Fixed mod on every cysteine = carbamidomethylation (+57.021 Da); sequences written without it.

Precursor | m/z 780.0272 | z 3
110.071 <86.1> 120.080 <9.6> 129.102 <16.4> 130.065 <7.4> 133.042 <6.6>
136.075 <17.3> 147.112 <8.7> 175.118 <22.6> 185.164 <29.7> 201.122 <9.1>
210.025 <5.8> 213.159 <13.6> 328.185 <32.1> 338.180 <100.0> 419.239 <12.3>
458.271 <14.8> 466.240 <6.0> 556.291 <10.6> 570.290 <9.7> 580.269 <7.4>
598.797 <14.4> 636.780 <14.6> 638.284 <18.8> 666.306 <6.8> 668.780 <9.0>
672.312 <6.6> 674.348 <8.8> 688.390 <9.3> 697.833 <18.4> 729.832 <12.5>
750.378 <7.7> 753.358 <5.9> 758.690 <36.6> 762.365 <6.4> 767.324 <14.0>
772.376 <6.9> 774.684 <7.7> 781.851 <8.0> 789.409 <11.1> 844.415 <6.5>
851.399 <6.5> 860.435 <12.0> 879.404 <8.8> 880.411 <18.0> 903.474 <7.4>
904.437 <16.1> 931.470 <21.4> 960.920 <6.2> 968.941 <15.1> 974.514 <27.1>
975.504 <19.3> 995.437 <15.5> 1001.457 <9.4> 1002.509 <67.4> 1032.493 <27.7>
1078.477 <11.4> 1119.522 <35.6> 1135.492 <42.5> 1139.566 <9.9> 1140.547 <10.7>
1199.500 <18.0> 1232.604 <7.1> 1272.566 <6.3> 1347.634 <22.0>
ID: VYRPSAWAAHGM[Oxidation]DIEGQDYR, almost certain, 99%
Modifications: oxidation on M12
Theoretical neutral mass: 2337.0597 Da
Mass error: +0.0 ppm
Matched intensity: 58%
Cleavages seen: 13 of 19
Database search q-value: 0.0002
Measured neutral mass: 2337.060 Da
Order not fixed by the main ion series: V1-R3, P4-W7, Q17-D18
Annotated peaks:
338.180  y2
110.071  H immonium
1002.509  b9
1135.492  y10-CH4SO
758.690  precursor-CH4SO³⁺
974.514  a9
175.118  y1
931.470  b8
638.284  y5
880.411  y7
1199.500  y10
136.075  Y immonium
995.437  y8
636.780  y11-CH4SO²⁺
598.797  b11²⁺
767.324  y6
729.832  b13²⁺
419.239  b3
860.435  b7
1078.477  y9-CH4SO
1139.566  b10
570.290  b10²⁺
668.780  y11²⁺
879.404  b16²⁺
903.474  a8
672.312  b12²⁺
466.240  b8²⁺

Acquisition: The protease used was trypsin. Mass spectrometer Orbitrap Exploris 480, fragmentation HCD.